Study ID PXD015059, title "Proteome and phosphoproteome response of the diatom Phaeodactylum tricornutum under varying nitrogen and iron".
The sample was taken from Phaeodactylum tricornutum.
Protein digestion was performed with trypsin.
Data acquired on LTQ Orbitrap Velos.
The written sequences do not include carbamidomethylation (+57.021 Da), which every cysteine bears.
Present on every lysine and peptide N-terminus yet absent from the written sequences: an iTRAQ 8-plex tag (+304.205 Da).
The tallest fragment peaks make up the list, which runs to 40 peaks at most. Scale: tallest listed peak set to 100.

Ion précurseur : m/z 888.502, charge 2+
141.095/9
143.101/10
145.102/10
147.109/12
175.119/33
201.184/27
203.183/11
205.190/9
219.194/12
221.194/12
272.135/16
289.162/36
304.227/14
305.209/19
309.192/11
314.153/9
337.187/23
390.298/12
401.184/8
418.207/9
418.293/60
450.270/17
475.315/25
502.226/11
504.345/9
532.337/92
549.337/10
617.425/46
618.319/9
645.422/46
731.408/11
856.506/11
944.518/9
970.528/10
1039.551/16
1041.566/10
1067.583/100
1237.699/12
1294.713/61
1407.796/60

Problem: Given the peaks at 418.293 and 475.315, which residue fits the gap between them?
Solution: The residue mass of glycine (G) is 57.021, which matches the gap of 57.022.

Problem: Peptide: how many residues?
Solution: 14 residues long.

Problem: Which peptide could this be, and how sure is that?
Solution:
- LGGIPM[Oxidation]GVIVTENR: 99%

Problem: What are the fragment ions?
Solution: 175.119 = y1; 289.162 = y2; 418.207 = y3; 618.319 = y5; 731.408 = y6; 418.293 = b1; 475.315 = b2; 532.337 = b3; 645.422 = b4; 272.135 = y2-NH3; 401.184 = y3-NH3; 502.226 = y4-NH3; 970.528 = y9-CH4SO; 1067.583 = y10-CH4SO; 1294.713 = y13-CH4SO; 390.298 = a1; 504.345 = a3; 617.425 = a4; 856.506 = precursor-CH4SO^2

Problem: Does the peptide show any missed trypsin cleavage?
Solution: Missed sites: 0.